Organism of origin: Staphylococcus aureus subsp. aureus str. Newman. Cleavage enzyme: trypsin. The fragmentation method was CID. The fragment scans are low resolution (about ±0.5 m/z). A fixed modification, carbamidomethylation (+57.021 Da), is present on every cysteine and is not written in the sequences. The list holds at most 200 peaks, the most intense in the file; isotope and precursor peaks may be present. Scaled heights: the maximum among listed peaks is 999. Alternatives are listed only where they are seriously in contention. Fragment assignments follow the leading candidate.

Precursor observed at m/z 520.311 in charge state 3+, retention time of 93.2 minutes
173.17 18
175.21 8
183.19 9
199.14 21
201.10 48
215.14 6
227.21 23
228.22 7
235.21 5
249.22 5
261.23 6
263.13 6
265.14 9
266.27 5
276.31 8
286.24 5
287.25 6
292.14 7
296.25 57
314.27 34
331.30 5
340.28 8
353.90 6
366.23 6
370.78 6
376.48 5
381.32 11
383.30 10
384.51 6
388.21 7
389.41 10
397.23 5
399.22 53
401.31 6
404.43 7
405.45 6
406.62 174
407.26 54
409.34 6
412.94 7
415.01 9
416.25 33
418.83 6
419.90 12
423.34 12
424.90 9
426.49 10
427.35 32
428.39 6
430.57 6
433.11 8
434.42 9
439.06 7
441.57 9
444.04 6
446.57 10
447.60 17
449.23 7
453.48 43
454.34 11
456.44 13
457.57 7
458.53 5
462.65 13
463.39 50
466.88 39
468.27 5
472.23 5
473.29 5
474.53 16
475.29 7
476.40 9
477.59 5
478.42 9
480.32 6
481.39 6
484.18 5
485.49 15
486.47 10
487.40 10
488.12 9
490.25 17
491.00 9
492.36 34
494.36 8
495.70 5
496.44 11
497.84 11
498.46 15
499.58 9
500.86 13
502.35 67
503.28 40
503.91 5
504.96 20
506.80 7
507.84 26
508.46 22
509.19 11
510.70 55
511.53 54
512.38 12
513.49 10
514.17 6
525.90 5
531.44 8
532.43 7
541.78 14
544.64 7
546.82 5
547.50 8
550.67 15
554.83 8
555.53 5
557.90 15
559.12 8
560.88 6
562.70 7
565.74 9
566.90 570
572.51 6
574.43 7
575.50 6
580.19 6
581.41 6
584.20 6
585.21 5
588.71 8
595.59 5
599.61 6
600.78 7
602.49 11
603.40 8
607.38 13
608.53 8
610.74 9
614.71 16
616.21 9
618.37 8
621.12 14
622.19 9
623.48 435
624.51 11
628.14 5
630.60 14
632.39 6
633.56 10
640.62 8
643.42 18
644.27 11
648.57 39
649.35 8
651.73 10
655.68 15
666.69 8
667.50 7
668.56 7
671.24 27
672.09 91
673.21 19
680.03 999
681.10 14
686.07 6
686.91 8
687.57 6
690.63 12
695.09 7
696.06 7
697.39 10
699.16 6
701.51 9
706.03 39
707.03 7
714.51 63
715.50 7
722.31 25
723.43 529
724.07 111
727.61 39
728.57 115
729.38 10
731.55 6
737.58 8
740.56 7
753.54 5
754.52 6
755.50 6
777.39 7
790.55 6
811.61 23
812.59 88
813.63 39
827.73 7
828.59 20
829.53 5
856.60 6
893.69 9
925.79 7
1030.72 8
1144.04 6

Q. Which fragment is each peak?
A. 416.25 (y3); 466.88 (y8(2+)); 566.90 (y10(2+)); 623.48 (y11(2+)); 680.03 (y12(2+)); 723.43 (y13(2+)); 201.10 (b2); 314.27 (b3); 427.35 (b4); 296.25 (b3-18); 428.39 (b4+i)

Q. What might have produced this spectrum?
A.
* ISLISISNTVDKIR (99%)

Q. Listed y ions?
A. y3, y8, y10, y11, y12 and y13.

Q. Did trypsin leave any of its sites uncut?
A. Yes, 1: after K12.

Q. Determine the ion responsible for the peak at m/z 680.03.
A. That's y12(2+) at m/z 680.03, in other words the last 12 residues (LISISNTVDKIR), charge 2+.

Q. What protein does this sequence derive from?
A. Proline dipeptidase (NWMN_1434, A0A0H3KCW8), residues 111 to 124.